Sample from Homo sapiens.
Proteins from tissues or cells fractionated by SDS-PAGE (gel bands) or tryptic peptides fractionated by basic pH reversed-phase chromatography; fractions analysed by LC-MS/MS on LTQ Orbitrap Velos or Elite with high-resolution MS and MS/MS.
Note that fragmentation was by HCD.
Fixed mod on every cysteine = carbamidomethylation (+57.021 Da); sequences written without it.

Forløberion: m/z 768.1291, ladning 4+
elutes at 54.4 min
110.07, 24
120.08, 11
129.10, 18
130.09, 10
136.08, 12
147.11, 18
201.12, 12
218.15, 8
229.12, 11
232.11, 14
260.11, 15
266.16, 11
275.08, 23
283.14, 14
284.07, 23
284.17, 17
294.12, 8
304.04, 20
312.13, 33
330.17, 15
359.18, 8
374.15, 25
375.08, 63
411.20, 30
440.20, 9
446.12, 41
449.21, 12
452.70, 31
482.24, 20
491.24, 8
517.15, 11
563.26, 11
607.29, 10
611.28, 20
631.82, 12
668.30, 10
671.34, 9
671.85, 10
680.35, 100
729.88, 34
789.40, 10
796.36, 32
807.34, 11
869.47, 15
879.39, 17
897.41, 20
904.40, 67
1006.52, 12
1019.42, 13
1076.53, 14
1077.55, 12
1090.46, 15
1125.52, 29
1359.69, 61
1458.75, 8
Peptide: SSHVAEGQTLDLNCVVPGQAHAQVTWHK - very high
PTMs: only the fixed ones; Chemical formula: C132H205N41O42S; Monoisotopic mass: 3068.4887 Da; Share of listed intensity explained: 68%; From protein: Basement membrane-specific heparan sulfate proteoglycan core protein (HSPG2, P98160); Residues the ladder does not order: S1-H3, L10-D11, L12-V15, G18-Q19, A22-W26
Ion assignments:
imm(H) 110.07
y1-18 129.10
y1-17 130.09
y1 147.11
internal VT 201.12
internal LD 229.12
internal CV-28 232.11
internal CV 260.11
y2-18 266.16
internal NC 275.08
internal PGQ 283.14
y2 284.17
b3-18 294.12
b3 312.13
internal TLD 330.17
internal CVV 359.18
internal NCV 374.15
b4 411.20
b9-18(2+) 440.20
b9(2+) 449.21
b5 482.24
internal PGQAH 491.24
b11(2+) 563.26
b6 611.28
y11(2+) 631.82
b7 668.30
y12-18(2+) 671.34
y12-18(2+) M+1 671.85
y12(2+) 680.35
y13(2+) 729.88
b8 796.36
y7 869.47
b9-18 879.39
b9 897.41
y8 1006.52
y9 1077.55
b11 1125.52
y12 1359.69
y13 1458.75